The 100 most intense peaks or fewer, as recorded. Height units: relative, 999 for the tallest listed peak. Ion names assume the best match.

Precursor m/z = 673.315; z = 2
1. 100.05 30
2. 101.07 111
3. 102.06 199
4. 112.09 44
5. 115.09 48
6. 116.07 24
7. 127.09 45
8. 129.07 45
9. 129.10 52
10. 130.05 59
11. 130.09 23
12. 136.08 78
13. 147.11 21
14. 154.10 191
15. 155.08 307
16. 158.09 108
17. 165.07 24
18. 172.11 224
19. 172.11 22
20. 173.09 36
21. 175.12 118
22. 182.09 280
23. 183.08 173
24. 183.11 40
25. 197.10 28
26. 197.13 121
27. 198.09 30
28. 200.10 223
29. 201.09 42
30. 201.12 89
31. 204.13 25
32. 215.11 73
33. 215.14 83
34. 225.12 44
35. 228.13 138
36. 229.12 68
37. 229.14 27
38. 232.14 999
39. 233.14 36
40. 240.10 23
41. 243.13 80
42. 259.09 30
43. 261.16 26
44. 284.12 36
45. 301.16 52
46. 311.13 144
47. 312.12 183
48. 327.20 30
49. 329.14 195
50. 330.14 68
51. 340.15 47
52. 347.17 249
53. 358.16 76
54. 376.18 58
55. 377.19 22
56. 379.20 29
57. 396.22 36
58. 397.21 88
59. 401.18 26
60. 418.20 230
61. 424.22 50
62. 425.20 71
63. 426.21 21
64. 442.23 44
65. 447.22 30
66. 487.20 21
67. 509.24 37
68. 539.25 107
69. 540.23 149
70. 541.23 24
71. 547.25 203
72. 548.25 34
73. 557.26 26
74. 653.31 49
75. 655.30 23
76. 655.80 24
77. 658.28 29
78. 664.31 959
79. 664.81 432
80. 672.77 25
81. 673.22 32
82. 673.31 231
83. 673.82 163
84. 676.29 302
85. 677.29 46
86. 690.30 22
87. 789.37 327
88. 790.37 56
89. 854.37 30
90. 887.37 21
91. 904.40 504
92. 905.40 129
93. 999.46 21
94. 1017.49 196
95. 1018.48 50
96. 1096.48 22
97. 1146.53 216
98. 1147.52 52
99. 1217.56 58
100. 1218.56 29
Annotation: 664.31 (precursor-H2O++), 664.81 (precursor-H2O++ 13C), 182.09 (b2-H2O+), 673.31 (precursor++), 172.11 (a2+), 200.10 (b2+), 1146.53 (y10+), 102.06 (imm(E)), 1017.49 (y9+), 329.14 (b3+), 312.12 (b3-NH3+), 183.08 (b2-NH3+), 673.82 (precursor++ 13C), 311.13 (b3-H2O+), 101.07 (a1+), 1217.56 (y11+), 1147.52 (y10+ 13C), 129.10 (y1-H2O+), 509.24 (y9++), 1218.56 (y11+ 13C), 130.09 (y1-NH3+), 147.11 (y1+), 999.46 (y9-H2O+)
Possible peptides:
1. QAEATETNEPQK - 0.90
Mods: none
Elemental formula: C54H88N16O24
Monoisotopic mass: 1344.6157 Da
Source protein: Uncharacterized protein (Bm10420, A0A4E9FL57)
Residues: 44-55
Residues whose order the peaks leave open: A4-Q11

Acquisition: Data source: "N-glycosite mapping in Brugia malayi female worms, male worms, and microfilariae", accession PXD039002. The sample was taken from Brugia malayi. Enzyme used for proteolysis: trypsin. Spectra from Q Exactive.